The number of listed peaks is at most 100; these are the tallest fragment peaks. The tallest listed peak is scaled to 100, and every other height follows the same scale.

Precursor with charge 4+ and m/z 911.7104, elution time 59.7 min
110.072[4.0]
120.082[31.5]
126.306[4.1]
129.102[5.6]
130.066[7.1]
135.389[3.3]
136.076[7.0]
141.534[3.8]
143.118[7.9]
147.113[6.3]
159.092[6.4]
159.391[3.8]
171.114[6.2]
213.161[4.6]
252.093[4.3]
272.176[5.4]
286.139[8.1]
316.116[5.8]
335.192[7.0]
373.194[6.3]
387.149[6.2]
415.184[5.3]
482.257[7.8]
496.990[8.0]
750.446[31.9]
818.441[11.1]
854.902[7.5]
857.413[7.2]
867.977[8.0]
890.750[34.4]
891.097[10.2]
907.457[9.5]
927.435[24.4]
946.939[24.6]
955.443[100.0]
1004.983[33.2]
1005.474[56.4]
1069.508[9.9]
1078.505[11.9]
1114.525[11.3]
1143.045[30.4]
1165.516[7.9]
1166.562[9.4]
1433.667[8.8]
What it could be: {"VADEAEKYKLVLGAFVGGSAGNSLTGHNNNFFSTK via the M+1 peak": "90%"}
PTMs: none; Elemental formula: C162H248N44O52; Theoretical neutral mass: 3641.8114 Da; Explained intensity: 52%; Bonds covered: 12 of 34; Species: Homo sapiens; Neutral mass: 3642.812 Da (M+1 peak)
Assigned peaks:
110.07 → imm(H)
120.08 → imm(F)
129.10 → y1-H2O
136.08 → imm(Y)
143.12 → a2
147.11 → y1
159.09 → y3-H2O++
171.11 → b2
213.16 → internal LV
286.14 → b3
316.12 → internal ADE
335.19 → y3
387.15 → internal ADEA
415.18 → b4
482.26 → y4
854.90 → y16++
857.41 → y7
946.94 → y19-NH3++
955.44 → y19++
1004.98 → y20++
1069.51 → y21-H2O++
1078.51 → y21++
1165.52 → y10

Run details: Taxonomy: Homo sapiens. Protein digestion was performed with trypsin. Fragmented by HCD.